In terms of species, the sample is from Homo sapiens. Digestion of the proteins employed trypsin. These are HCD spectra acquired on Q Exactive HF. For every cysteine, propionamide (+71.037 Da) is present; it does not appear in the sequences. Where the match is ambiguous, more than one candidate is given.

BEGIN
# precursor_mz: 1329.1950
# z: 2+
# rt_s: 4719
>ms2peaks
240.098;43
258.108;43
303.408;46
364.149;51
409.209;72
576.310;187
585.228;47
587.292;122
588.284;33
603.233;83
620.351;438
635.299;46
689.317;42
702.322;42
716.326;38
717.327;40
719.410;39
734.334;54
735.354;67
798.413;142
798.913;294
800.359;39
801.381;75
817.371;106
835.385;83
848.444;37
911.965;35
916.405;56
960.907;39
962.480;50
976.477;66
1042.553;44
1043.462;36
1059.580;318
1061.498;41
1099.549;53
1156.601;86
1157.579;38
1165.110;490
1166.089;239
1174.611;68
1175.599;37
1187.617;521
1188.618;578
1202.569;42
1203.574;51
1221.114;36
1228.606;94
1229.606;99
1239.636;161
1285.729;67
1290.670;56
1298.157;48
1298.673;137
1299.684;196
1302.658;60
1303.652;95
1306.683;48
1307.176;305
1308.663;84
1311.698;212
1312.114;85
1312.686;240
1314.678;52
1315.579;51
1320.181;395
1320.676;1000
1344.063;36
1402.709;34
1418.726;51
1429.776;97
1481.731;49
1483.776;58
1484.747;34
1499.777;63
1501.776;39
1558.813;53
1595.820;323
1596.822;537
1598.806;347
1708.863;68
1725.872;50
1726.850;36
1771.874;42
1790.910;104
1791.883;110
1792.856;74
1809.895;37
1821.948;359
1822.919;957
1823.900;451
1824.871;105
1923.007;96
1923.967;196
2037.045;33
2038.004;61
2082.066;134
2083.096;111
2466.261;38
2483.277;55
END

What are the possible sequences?
AKEPTTQITEEVRDQLLEASAATR
Probability: 90%

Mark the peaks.
409.209 = b(4)-NH3 | 576.310 = y(6) | 911.965 = b(16)-NH3 2+ | 1042.553 = y(10)-NH3 | 1059.580 = y(10) | 1099.549 = b(10) | 1156.601 = y(11)-H2O | 1157.579 = y(11)-NH3 | 1165.110 = y(21) 2+ | 1174.611 = y(11) | 1221.114 = y(22)-NH3 2+ | 1228.606 = b(11) | 1229.606 = y(22) 2+ | 1312.686 = y(12)-H2O | 1320.181 = p-H2O 2+ | 1320.676 = p-NH3 2+ | 1429.776 = y(13) | 1483.776 = b(13) | 1558.813 = y(14) | 1598.806 = b(14) | 1708.863 = b(15)-H2O | 1726.850 = b(15) | 1771.874 = y(16)-NH3 | 1821.948 = b(16)-H2O | 1822.919 = b(16)-NH3 | 2082.066 = b(18) | 2466.261 = b(23)-NH3 | 2483.277 = b(23)
Likely co-fragmented peptide: TKYNLDLTNLNQPLLDVDHTSSR, charge 2, m/z 1329.18; its peaks: 587.292 = y(5) | 801.381 = y(7) | 1239.636 = y(11) | 1290.670 = b(11) | 1418.726 = b(12) | 1481.731 = y(13)